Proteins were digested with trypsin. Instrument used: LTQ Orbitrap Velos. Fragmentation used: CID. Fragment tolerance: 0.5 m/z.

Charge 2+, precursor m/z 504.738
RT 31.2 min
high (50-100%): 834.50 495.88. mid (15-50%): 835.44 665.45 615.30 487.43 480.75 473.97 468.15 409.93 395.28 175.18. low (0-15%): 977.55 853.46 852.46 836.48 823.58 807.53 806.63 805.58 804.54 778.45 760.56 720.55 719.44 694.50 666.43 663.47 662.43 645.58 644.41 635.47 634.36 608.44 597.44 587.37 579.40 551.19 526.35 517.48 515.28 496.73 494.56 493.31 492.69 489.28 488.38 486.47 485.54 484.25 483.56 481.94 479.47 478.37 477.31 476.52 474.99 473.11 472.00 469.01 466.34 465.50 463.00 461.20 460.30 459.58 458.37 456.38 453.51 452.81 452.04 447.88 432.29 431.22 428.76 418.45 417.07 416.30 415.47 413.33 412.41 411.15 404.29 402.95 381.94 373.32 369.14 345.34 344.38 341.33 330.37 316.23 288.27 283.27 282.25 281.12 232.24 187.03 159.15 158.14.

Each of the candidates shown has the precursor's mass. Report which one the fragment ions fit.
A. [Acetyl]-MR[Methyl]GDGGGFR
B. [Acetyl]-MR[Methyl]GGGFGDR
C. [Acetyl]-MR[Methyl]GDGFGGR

Answer: B
Series b and y, matched ions: 8 for A, 12 for B and 10 for C.

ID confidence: 0.99
Peaks accounted for: 175.18 [y1], 608.44 [y6], 665.45 [y7], 344.38 [b2], 458.37 [b4], 515.28 [b5], 662.43 [b6], 719.44 [b7], 834.50 [b8], 644.41 [b6-H2O], 316.23 [a2], 373.32 [a3], 495.88 [precursor-H2O^2+], 663.47 [b6 iso1], 666.43 [y7 iso1]